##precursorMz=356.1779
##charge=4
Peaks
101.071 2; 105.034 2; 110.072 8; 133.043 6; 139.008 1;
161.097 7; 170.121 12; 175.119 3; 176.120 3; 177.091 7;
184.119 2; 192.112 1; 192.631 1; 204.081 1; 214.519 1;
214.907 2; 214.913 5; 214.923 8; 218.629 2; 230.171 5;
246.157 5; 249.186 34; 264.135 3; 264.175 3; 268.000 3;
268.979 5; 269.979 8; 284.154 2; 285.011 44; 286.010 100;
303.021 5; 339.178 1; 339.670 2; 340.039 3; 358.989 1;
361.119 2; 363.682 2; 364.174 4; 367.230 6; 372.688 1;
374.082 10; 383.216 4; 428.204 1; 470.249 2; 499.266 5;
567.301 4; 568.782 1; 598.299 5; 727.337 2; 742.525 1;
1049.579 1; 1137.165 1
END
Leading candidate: (+229.16)-HC(+57.02)AEQPSHAR
Estimated confidence: confident
Molecular formula: C55[13C]4H93N20[15N]O18S
Calculated mass: 1420.6833 Da
Precursor error: -0.5 ppm
Share of listed intensity explained: 22%
Backbone bonds with an ion: 9 of 9
From protein: UNC5C-like protein (UNC5CL, Q8IV45)
Organism: Homo sapiens
Peak identities:
- 101.071: Q immonium
- 110.072: H immonium
- 133.043: C(cam) immonium
- 175.119: y1
- 184.119: b1++
- 192.112: y3++
- 230.171: whole tag
- 246.157: y2
- 264.135: b2++
- 284.154: y5++
- 339.178: y6-H2O++
- 339.670: y6-NH3++
- 364.174: b4++
- 367.230: b1
- 383.216: y3
- 428.204: b5++
- 470.249: y4
- 499.266: a2
- 567.301: y5
- 598.299: b3
- 727.337: b4

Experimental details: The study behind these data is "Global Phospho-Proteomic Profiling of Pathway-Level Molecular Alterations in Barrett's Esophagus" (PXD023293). Sample from Homo sapiens. Sample conditions: material: esophageal biopsy; multiplexed: Barrett's esophagus, paired adjacent normal and non-Barrett's control biopsies. Cleaved with trypsin. Instrument of acquisition: Q Exactive HF-X. Multiply charged fragments may be listed at their singly charged m/z, since the data were charge-deconvoluted.